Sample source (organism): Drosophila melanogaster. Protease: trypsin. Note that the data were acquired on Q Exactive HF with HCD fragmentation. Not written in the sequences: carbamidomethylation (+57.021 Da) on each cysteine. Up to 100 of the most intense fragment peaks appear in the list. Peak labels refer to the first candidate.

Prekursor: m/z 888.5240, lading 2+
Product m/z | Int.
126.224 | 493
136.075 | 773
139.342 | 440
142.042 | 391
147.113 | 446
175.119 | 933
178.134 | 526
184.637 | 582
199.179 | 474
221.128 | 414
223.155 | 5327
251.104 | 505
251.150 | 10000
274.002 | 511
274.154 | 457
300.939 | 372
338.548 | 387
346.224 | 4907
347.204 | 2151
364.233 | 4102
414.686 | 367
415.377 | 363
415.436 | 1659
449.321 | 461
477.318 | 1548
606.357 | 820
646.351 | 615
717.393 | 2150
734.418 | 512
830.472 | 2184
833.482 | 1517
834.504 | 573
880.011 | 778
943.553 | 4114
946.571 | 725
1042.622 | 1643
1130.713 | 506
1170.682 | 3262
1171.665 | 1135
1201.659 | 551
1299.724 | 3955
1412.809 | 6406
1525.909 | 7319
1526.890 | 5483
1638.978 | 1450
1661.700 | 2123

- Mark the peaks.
  175.119 is y(1) | 347.204 is y(3) | 646.351 is y(6) | 717.393 is y(7) | 830.472 is y(8) | 943.553 is y(9) | 1042.622 is y(10) | 1170.682 is y(11) | 1299.724 is y(12) | 1412.809 is y(13) | 1638.978 is y(15) | 251.150 is b(2) | 364.233 is b(3) | 477.318 is b(4) | 606.357 is b(5) | 734.418 is b(6) | 833.482 is b(7) | 946.571 is b(8) | 346.224 is b(3)-H2O | 223.155 is a(2) | 449.321 is a(4) | 880.011 is precursor-NH3^2

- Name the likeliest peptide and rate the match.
  HLILEQVIIAALDTAR
Probability correct: 99%

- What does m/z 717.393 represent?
  The m/z 717.393 peak is y(7), meaning the last 7 residues (AALDTAR), charge 1+.

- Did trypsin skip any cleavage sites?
  No, none.

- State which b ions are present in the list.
  b2, b3, b4, b5, b6, b7 and b8.

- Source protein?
  ER membrane protein complex subunit 2 (EMC2A, Q8SZM8), residues 51 to 66; number of other genes with the same peptide: 1.